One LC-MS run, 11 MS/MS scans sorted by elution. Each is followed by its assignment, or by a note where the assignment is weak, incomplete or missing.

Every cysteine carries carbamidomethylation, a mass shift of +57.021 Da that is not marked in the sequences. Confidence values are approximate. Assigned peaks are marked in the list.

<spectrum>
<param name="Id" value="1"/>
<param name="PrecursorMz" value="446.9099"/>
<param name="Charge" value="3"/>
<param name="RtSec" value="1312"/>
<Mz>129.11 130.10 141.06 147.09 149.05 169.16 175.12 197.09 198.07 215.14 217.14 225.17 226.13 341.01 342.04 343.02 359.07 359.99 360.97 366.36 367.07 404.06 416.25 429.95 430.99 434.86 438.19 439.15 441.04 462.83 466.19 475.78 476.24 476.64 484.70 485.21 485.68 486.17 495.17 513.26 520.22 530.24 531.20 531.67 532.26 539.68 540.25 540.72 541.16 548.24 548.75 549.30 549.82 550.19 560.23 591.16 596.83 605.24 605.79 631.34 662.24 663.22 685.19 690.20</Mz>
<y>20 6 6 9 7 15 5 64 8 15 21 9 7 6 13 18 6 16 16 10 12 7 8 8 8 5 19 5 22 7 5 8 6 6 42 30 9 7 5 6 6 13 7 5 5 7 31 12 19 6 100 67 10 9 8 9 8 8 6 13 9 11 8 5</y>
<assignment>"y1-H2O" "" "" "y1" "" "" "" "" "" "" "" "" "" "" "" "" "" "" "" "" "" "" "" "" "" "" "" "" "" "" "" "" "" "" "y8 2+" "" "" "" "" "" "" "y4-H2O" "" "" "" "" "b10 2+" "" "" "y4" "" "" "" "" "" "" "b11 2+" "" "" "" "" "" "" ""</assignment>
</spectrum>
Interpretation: SIGLAYEGKCIK
Confidence: unlikely
Alternatives: KTVTM(ox)IVDCKK, unlikely
Different peptides fit this precursor.
Observed mass: 1337.708 Da

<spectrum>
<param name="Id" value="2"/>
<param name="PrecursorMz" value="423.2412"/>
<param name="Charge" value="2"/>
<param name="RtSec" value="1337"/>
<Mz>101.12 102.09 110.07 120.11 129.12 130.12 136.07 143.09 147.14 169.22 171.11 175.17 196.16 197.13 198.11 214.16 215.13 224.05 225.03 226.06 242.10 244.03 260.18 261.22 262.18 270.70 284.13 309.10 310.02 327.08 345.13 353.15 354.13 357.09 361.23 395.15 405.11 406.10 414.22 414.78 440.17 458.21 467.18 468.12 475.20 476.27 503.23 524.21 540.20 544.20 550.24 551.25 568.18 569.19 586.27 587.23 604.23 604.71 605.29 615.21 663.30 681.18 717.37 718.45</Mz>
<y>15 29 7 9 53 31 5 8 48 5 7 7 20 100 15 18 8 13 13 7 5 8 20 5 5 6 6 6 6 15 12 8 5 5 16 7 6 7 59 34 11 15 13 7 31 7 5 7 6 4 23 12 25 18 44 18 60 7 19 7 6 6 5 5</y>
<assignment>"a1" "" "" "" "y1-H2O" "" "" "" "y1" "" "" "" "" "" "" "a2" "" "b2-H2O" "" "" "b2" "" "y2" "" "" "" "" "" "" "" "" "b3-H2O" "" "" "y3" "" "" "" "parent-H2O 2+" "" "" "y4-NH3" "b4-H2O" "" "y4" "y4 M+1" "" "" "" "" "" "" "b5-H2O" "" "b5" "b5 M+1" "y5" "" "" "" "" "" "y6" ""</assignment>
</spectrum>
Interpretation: QIENTLK
Confidence: confident
Formula: C36H64N10O13; Calculated monoisotopic mass: 844.4654 Da; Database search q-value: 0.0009; Protein: Laminin subunit alpha-2 (LAMA2, P24043); Organism: Homo sapiens; Observed mass: 844.468 Da

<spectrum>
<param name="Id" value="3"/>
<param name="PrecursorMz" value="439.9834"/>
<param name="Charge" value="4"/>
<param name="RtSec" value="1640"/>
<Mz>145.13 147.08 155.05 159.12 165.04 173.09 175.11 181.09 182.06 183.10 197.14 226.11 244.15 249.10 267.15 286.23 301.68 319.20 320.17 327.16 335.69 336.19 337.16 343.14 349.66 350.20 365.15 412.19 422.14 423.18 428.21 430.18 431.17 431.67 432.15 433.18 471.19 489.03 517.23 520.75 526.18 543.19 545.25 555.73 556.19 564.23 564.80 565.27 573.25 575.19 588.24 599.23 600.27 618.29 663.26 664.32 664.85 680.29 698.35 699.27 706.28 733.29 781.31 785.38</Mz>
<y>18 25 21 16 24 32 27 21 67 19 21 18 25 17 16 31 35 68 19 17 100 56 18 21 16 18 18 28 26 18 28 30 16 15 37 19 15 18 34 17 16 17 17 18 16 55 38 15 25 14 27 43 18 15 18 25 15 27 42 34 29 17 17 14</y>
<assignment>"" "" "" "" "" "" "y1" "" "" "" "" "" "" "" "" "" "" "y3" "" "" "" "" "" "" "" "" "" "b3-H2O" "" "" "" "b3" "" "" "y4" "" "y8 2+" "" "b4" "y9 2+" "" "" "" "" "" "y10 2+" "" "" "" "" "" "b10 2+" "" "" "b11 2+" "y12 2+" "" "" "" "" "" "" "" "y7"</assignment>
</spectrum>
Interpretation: YEHSISVRPQQLSGR
Confidence: confident
Formula: C75H121N25O24; Calculated monoisotopic mass: 1755.9016 Da; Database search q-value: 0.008; Protein: Inter-alpha-trypsin inhibitor heavy chain H5 (ITIH5, Q86UX2); Organism: Homo sapiens; Observed mass: 1755.904 Da

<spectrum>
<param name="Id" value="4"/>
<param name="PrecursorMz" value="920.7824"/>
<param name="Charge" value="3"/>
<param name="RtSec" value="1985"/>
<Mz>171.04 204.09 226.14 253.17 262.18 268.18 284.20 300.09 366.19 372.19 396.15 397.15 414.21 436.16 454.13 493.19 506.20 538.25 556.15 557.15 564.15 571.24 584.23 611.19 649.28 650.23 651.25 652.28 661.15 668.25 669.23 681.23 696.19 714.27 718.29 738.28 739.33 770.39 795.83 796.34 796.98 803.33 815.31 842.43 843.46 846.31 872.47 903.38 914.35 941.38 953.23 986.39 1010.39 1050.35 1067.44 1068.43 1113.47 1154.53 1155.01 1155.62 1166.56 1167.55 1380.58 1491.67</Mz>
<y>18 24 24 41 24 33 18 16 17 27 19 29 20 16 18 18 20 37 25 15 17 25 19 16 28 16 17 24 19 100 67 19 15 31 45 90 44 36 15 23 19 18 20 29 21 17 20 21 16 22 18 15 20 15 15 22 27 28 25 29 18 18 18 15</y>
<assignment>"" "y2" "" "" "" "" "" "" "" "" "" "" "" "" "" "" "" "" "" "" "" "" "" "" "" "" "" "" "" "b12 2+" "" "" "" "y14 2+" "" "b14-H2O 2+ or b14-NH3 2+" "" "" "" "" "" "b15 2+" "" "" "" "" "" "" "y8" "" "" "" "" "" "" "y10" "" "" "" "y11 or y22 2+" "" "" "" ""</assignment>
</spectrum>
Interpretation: AHELGGFTYETQASLSGPYLTSVM(ox)GK
Confidence: possible
Observed mass: 2759.325 Da

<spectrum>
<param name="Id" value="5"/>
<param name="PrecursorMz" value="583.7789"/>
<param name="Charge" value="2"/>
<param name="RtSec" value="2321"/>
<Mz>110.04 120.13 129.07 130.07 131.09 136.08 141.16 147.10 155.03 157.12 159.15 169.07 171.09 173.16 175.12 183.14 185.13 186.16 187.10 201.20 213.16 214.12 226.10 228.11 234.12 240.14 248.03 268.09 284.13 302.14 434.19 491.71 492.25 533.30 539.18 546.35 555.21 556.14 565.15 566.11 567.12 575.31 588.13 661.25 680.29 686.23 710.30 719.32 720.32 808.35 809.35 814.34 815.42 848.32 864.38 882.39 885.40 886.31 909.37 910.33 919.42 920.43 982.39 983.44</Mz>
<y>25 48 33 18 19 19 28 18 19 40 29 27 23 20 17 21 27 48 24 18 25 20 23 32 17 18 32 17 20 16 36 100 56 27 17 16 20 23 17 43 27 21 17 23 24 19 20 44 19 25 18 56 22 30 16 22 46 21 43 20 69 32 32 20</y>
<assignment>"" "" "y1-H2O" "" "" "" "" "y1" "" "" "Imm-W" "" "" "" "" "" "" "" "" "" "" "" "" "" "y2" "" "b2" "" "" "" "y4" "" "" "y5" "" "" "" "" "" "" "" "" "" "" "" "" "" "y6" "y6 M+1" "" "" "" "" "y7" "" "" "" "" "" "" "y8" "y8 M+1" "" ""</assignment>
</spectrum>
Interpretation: SCAEWVSLSK
Confidence: probable
Formula: C50H79N13O17S; Calculated monoisotopic mass: 1165.5438 Da; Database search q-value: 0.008; Protein: ATP synthase peripheral stalk subunit d, mitochondrial (ATP5PD, O75947); Organism: Homo sapiens; Observed mass: 1165.543 Da

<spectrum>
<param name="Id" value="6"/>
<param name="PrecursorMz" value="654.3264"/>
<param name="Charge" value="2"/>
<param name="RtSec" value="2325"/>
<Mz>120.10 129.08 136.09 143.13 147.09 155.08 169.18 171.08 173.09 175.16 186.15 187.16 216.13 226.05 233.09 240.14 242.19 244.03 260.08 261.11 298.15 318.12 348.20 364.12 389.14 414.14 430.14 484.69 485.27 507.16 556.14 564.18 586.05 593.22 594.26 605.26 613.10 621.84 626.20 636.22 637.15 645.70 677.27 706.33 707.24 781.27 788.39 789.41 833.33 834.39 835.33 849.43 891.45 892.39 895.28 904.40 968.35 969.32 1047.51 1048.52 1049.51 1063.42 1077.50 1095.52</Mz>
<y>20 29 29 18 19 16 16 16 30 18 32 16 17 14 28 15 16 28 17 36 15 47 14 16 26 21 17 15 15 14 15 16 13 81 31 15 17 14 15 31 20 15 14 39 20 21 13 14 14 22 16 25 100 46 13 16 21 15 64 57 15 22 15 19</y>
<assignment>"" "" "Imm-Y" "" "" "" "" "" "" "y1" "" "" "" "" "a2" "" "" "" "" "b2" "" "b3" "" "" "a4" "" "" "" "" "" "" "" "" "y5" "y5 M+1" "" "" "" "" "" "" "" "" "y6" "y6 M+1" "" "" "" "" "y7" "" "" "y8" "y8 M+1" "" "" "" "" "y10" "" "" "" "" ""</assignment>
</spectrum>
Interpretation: MEGVGQLPASYR
Confidence: confident
Formula: C56H90N16O18S; Calculated monoisotopic mass: 1306.6340 Da; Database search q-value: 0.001; Protein: Double-stranded RNA-specific editase B2 (ADARB2, Q9NS39); Organism: Homo sapiens; Observed mass: 1306.638 Da

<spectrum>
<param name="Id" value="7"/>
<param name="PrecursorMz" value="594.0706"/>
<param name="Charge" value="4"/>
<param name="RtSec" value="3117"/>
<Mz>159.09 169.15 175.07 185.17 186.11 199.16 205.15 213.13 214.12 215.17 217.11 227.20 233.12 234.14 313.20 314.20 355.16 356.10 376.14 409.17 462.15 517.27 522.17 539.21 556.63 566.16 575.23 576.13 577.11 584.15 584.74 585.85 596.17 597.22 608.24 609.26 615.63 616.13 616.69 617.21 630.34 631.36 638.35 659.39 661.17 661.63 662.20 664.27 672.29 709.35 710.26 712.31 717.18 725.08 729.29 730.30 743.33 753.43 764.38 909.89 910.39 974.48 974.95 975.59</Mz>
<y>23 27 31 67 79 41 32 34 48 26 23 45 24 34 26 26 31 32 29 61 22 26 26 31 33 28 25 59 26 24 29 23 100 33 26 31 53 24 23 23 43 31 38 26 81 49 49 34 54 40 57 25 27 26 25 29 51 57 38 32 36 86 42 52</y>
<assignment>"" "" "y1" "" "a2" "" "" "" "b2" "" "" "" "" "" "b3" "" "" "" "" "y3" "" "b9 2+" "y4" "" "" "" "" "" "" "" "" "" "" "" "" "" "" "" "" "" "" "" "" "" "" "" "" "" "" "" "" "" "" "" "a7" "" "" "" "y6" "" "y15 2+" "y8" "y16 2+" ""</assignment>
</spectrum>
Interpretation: NVVIESDLYTHQPLELLPHR
Confidence: confident
Formula: C107H169N29O32; Calculated monoisotopic mass: 2372.2488 Da; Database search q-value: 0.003; Protein: Vexin (VXN, Q8TAG6); Organism: Homo sapiens; Observed mass: 2372.253 Da

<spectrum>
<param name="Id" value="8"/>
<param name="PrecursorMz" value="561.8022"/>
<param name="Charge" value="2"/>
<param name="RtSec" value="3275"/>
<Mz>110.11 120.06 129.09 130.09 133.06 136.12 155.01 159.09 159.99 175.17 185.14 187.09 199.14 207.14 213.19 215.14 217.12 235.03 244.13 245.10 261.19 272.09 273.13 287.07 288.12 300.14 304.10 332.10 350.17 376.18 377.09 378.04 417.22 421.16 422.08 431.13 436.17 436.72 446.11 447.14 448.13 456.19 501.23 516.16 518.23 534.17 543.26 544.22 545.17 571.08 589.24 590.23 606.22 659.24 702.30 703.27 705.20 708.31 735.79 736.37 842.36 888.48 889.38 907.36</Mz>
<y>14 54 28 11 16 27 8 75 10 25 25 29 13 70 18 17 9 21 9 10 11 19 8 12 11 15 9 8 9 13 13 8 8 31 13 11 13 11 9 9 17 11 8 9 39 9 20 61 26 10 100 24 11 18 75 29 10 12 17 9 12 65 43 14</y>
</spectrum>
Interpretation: no confident match
Observed mass: 1121.590 Da

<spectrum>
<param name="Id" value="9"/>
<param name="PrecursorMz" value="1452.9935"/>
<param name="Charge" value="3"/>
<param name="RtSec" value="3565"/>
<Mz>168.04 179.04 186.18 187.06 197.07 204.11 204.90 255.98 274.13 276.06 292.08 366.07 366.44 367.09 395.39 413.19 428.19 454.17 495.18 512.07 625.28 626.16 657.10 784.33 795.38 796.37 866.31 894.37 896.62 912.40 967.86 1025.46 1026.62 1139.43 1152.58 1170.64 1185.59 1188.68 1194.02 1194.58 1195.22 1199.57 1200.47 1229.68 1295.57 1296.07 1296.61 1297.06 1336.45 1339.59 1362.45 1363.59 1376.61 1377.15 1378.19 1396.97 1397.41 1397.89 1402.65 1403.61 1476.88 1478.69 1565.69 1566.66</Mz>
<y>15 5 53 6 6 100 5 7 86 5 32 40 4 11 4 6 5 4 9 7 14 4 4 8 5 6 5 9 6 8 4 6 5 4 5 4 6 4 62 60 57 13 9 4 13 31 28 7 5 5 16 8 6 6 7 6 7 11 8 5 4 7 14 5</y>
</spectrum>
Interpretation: none found
Observed mass: 4355.959 Da

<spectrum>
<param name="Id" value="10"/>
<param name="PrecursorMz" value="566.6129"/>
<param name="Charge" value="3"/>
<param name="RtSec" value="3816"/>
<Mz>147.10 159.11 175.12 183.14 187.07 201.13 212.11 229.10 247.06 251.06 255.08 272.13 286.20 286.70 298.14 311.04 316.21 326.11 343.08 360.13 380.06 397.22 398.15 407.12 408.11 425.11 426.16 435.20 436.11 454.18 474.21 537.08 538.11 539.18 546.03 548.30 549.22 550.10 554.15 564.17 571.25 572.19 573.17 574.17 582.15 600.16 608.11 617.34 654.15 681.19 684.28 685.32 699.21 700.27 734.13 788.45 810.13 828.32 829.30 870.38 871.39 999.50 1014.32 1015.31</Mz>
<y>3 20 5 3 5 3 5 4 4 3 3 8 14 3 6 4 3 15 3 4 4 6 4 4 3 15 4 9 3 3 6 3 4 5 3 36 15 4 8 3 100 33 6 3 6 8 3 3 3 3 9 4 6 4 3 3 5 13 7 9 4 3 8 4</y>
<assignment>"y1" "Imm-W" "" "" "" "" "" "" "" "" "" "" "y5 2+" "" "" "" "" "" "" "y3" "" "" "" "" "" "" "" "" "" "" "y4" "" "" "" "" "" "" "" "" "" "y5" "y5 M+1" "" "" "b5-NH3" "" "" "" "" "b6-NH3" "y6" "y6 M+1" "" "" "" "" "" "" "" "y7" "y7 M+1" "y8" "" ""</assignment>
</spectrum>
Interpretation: NSSYFVEWIPNNVK selected as M+1
Confidence: probable
Alternatives: KWSNSQPADLAHMGR, unlikely
Different peptides fit this precursor.
Formula: C79H113N19O23; Calculated monoisotopic mass: 1695.8257 Da; Observed mass: 1696.817 Da (M+1 peak)

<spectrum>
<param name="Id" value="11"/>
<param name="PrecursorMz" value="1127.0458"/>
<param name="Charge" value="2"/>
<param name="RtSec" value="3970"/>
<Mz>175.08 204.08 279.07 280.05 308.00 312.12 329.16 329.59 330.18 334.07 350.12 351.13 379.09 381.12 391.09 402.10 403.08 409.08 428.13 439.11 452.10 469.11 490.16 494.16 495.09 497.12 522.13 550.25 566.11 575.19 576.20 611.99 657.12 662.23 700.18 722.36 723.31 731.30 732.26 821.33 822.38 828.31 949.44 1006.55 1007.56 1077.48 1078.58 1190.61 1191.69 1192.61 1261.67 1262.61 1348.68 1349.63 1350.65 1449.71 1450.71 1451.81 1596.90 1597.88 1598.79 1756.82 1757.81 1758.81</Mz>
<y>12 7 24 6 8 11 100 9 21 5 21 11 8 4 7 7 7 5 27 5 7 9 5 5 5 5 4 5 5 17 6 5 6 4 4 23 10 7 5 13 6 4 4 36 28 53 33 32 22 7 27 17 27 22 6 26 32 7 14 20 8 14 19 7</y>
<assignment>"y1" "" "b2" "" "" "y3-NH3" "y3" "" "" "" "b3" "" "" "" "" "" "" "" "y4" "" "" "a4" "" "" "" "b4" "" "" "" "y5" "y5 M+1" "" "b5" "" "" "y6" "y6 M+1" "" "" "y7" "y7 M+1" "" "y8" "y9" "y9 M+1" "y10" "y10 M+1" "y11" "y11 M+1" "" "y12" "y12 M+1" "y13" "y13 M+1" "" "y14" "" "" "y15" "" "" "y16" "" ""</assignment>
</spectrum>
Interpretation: YDAFCFTSALAGQVFFVPGR
Confidence: confident
Formula: C106H149N25O28S; Calculated monoisotopic mass: 2252.0725 Da; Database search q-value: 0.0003; Protein: Hyaluronan and proteoglycan link protein 2 (HAPLN2, Q9GZV7); Organism: Homo sapiens; Observed mass: 2252.077 Da

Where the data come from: Organism: Homo sapiens. Experimental condition: material: post-mortem brain tissue. Digest: trypsin. Acquisition details: instrument Orbitrap Fusion Lumos, fragmentation HCD. Fragment masses are of low resolution, good to about 0.5 m/z.